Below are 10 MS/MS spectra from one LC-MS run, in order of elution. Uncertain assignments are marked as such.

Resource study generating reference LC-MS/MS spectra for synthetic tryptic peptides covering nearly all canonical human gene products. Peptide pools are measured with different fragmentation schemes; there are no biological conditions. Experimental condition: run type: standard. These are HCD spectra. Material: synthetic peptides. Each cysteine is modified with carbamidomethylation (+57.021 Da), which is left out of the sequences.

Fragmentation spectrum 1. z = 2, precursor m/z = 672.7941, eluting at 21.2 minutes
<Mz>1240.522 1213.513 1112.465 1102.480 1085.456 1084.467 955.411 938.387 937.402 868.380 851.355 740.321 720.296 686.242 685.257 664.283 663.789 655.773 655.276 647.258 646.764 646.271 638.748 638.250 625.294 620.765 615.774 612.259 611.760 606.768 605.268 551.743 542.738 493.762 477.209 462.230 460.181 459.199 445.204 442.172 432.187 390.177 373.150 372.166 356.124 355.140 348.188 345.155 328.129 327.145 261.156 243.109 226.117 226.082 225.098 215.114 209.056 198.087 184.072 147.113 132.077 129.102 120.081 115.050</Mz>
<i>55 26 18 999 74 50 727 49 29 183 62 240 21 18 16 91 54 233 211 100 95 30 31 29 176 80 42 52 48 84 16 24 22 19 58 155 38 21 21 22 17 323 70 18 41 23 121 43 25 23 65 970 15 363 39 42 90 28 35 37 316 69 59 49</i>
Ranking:
1. NQFSQDYNSNK | 0.99
PTMs: none
Mass error: -0.4 ppm
Peak labels:
120.081 → immonium F
129.102 → y1-H2O
147.113 → y1
215.114 → a2
225.098 → b2-H2O
226.082 → b2-NH3
243.109 → b2
261.156 → y2
348.188 → y3
372.166 → b3-H2O
373.150 → b3-NH3
390.177 → b3
445.204 → y4-NH3
459.199 → b4-H2O
460.181 → b4-NH3
462.230 → y4
477.209 → b4
542.738 → y9-H2O^2
551.743 → y9^2
605.268 → b5
606.768 → y10-H2O^2
615.774 → y10^2
625.294 → y5
663.789 → precursor-H2O^2
664.283 → precursor-NH3^2
720.296 → b6
740.321 → y6
851.355 → y7-NH3
868.380 → y7
937.402 → y8-H2O
938.387 → y8-NH3
955.411 → y8
1084.467 → y9-H2O
1085.456 → y9-NH3
1102.480 → y9
1213.513 → y10-NH3

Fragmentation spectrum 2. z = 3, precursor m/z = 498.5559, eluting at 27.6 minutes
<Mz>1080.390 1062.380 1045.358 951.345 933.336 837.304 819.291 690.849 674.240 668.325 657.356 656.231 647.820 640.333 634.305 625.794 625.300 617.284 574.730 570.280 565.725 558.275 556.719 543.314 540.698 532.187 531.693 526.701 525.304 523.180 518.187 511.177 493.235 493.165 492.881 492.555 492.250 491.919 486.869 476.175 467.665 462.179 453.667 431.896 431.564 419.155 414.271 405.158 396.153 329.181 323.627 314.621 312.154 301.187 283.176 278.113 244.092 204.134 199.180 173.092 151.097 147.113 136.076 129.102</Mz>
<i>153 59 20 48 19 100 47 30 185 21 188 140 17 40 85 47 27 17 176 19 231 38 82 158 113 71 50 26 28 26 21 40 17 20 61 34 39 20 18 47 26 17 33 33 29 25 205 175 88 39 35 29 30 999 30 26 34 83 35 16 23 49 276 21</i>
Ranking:
1. EDHEYYNEIPGK | 0.99
PTMs: none
Mass error: -0.8 ppm
Peak labels:
129.102 → y1-H2O
136.076 → immonium Y
147.113 → y1
151.097 → y3^2
204.134 → y2
244.092 → NE internal
278.113 → YN internal
283.176 → y3-H2O
301.187 → y3
329.181 → y6^2
414.271 → y4
419.155 → b6^2
467.665 → b7-NH3^2
476.175 → b7^2
492.250 → y8^2
492.555 → precursor-H2O^3
492.881 → precursor-NH3^3
493.165 → b4-H2O
511.177 → b4
525.304 → y5-H2O
531.693 → b8-H2O^2
532.187 → b8-NH3^2
540.698 → b8^2
543.314 → y5
625.300 → y10^2
640.333 → y6-NH3
656.231 → b5-H2O
657.356 → y6
674.240 → b5
819.291 → b6-H2O
837.304 → b6
933.336 → b7-H2O
951.345 → b7
1062.380 → b8-H2O
1080.390 → b8

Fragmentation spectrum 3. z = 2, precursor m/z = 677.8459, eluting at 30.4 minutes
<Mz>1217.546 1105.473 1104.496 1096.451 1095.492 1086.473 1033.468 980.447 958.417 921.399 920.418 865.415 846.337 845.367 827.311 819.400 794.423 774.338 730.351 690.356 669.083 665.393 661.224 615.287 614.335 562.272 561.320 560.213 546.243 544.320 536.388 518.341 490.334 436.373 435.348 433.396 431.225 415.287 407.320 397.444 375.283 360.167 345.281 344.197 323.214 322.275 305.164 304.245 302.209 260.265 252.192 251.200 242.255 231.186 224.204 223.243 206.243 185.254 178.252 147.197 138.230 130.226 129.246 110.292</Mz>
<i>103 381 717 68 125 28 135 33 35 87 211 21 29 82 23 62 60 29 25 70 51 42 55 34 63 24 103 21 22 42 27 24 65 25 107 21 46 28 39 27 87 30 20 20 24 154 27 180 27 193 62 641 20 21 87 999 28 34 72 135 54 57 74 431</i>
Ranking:
1. HIAITEEADDLK | 0.60
Peak labels:
920.418 → y8
1095.492 → b10

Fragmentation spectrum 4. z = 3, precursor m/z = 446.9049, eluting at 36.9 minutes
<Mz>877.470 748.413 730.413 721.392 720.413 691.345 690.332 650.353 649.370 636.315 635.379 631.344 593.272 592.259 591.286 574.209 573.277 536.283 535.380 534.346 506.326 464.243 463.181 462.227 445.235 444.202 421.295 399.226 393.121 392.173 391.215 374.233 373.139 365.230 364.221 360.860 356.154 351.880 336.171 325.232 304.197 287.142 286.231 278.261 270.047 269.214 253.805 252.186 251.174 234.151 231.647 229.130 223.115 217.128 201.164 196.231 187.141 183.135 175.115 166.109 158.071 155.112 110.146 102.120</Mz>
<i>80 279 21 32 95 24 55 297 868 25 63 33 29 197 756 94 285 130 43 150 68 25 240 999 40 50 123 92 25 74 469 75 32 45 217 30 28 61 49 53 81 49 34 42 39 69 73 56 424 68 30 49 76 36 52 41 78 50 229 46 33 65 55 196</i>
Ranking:
1. LHLGLDVEASER | 0.70
Peak labels:
175.115 → y1
462.227 → y4
534.346 → b5
631.344 → b6-H2O
649.370 → b6
690.332 → y6
730.413 → b7-H2O
877.470 → b8

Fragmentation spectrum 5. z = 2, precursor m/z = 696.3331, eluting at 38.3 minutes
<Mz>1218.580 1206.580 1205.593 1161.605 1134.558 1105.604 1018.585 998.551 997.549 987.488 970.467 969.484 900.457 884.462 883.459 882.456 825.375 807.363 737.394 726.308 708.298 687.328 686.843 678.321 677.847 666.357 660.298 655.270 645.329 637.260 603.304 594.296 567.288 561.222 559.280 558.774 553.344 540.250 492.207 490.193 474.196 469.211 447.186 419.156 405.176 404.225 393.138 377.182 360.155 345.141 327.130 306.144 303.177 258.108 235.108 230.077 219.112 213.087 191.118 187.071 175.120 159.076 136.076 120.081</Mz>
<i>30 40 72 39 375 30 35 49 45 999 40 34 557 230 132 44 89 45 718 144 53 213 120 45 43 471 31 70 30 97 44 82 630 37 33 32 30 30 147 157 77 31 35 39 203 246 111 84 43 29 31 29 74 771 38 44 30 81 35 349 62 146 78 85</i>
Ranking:
1. DAAFSYAVYTQR | 0.99
PTMs: none
Mass error: -0.1 ppm
Peak labels:
120.081 → immonium F
136.076 → immonium Y
159.076 → a2
175.120 → y1
187.071 → b2
191.118 → AF-CO internal
219.112 → AF internal
235.108 → FS internal
258.108 → b3
303.177 → y2
306.144 → AFS internal
377.182 → a4
404.225 → y3
405.176 → b4
469.211 → AFSY internal
474.196 → b5-H2O
492.207 → b5
558.774 → y9-H2O^2
559.280 → y9-H2O^2+i
567.288 → y4
594.296 → y10-H2O^2
603.304 → y10^2
637.260 → b6-H2O
655.270 → b6
666.357 → y5
687.328 → precursor-H2O^2
708.298 → b7-H2O
726.308 → b7
737.394 → y6
807.363 → b8-H2O
825.375 → b8
900.457 → y7
969.484 → y8-H2O
970.467 → y8-NH3
987.488 → y8
1134.558 → y9
1205.593 → y10

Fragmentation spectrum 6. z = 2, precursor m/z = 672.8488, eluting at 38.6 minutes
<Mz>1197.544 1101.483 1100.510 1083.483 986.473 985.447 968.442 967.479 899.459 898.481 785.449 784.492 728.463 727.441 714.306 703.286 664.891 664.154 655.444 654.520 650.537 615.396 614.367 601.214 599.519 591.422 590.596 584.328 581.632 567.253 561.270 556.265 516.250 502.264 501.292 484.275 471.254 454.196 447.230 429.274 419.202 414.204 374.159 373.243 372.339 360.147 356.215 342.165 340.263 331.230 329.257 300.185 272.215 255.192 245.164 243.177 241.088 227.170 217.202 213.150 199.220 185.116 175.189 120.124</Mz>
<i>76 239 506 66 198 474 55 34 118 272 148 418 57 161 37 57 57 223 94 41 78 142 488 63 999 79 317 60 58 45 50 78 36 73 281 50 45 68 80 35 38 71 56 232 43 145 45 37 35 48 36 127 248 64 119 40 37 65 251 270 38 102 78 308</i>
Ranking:
1. FPDSNGLLQTPR | 0.60
Peak labels:
484.275 → y9-H2O^2
601.214 → b6-NH3
614.367 → y5
714.306 → b7-NH3
727.441 → y6

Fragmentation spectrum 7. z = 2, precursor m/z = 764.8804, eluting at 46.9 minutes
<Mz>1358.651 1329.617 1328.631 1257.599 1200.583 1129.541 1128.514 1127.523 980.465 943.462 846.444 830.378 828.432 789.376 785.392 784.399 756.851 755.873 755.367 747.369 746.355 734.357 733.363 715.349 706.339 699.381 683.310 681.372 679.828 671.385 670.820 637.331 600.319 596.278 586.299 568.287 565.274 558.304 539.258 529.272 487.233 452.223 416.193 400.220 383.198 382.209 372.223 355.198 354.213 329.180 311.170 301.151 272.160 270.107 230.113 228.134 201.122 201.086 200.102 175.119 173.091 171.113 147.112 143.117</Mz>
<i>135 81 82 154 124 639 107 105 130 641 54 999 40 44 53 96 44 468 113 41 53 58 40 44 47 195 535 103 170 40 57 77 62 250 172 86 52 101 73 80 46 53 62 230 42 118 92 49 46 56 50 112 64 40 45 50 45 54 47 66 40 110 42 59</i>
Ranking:
1. VATGAWLFSGSYNR | 0.99
PTMs: none
Mass error: -0.5 ppm
Peak labels:
143.117 → a2
171.113 → b2
173.091 → AT internal
175.119 → y1
230.113 → ATG internal
272.160 → b3
301.151 → ATGA internal
311.170 → b4-H2O
329.180 → b4
372.223 → a5
382.209 → b5-H2O
400.220 → b5
416.193 → TGAW internal
452.223 → y3
539.258 → y4
558.304 → a6
565.274 → y9^2
568.287 → b6-H2O
586.299 → b6
596.278 → y5
670.820 → y12-H2O^2
671.385 → a7
679.828 → y12^2
681.372 → b7-H2O
683.310 → y6
699.381 → b7
706.339 → y13-H2O^2
715.349 → y13^2
755.873 → precursor-H2O^2
828.432 → b8-H2O
830.378 → y7
846.444 → b8
943.462 → y8
1129.541 → y9
1200.583 → y10
1257.599 → y11
1358.651 → y12

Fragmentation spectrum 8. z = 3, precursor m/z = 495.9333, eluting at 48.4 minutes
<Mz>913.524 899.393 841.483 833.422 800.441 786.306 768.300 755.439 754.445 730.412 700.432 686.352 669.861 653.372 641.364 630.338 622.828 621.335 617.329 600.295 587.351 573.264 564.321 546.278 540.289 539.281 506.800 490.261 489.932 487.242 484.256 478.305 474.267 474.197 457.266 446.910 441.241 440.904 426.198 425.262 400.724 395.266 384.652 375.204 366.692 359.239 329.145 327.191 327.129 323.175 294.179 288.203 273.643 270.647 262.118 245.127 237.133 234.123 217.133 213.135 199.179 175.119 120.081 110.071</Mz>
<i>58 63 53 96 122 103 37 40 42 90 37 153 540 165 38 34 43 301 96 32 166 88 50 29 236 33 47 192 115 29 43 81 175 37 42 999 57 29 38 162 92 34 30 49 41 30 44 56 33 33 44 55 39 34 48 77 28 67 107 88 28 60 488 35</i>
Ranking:
1. FPNDVLFLDHIR | 0.99
PTMs: none
Mass error: +0.3 ppm
Peak labels:
110.071 → immonium H
120.081 → immonium F
175.119 → y1
213.135 → y3^2
217.133 → a2
245.127 → b2
270.647 → y4^2
288.203 → y2
327.129 → PND internal
327.191 → y5^2
329.145 → NDV internal
400.724 → y6^2
425.262 → y3
426.198 → PNDV internal
446.910 → y11^3
457.266 → y7^2
474.197 → b4
489.932 → precursor-H2O^3
490.261 → precursor-NH3^3
506.800 → y8^2
539.281 → PNDVL internal
540.289 → y4
573.264 → b5
621.335 → y10^2
653.372 → y5
669.861 → y11^2
686.352 → b6
800.441 → y6
833.422 → b7
913.524 → y7

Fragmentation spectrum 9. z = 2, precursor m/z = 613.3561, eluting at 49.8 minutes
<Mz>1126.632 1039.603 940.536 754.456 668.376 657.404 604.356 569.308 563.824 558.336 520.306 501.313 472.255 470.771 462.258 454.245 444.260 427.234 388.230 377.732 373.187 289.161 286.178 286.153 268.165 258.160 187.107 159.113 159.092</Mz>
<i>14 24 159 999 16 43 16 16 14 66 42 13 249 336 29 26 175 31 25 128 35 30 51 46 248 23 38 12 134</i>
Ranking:
1. VSVWPVGLVGGR | 0.99
PTMs: none
Mass error: -0.2 ppm
Peak labels:
159.092 → immonium W
159.113 → a2
187.107 → b2
258.160 → VW-CO internal
268.165 → b3-H2O
286.153 → VW internal
286.178 → b3
289.161 → y3
373.187 → SVW internal
377.732 → y8^2
388.230 → y4
444.260 → a4
454.245 → b4-H2O
462.258 → y9-NH3^2
470.771 → y9^2
472.255 → b4
501.313 → y5
520.306 → y10^2
558.336 → y6
563.824 → y11^2
569.308 → b5
604.356 → precursor-H2O^2
657.404 → y7
668.376 → b6
754.456 → y8
940.536 → y9
1039.603 → y10
1126.632 → y11

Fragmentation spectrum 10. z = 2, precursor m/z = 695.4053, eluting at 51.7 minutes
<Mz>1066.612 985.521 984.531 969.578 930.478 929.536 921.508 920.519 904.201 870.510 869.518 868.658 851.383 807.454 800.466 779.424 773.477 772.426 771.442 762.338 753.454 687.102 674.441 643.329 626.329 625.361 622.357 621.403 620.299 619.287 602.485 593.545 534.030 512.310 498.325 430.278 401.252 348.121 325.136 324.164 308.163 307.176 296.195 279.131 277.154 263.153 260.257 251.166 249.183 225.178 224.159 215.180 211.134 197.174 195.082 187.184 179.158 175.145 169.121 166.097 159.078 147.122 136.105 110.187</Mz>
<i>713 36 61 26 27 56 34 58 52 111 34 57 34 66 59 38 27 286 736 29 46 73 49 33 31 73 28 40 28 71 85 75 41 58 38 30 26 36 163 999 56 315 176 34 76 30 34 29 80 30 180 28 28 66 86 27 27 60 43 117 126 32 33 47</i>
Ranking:
1. WHPVVPPFGLIK | 0.60
Peak labels:
622.357 → b11^2